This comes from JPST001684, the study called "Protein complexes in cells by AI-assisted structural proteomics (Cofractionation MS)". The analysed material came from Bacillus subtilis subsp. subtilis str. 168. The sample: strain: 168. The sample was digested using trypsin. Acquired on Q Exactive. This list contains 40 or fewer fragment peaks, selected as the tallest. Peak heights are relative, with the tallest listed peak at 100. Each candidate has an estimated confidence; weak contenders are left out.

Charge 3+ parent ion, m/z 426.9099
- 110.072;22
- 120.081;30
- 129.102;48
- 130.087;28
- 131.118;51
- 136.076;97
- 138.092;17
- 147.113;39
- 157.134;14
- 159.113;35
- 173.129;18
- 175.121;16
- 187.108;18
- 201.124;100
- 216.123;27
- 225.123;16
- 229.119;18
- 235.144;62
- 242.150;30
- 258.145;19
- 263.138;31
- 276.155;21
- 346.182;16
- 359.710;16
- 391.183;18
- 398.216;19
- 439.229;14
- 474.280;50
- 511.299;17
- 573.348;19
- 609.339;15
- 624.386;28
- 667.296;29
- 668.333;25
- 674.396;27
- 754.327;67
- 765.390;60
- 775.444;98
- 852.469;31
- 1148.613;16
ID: LQYVTTVNGRK
Confidence in the match: 99%
Precursor error: -1.0 ppm | Bonds covered: 6 of 10 | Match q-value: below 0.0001 | Protein match: UDP-N-acetylmuramoylalanine--D-glutamate ligase (murD, Q03522)
Fragment annotation: y1-18 (129.102); y1-17 (130.087); imm(Y) (136.076); y1 (147.113); b2-17 (225.123); b2 (242.150); y4 (474.280); y5 (573.348); y6 (674.396); y7 (775.444); y10-17 (1148.613)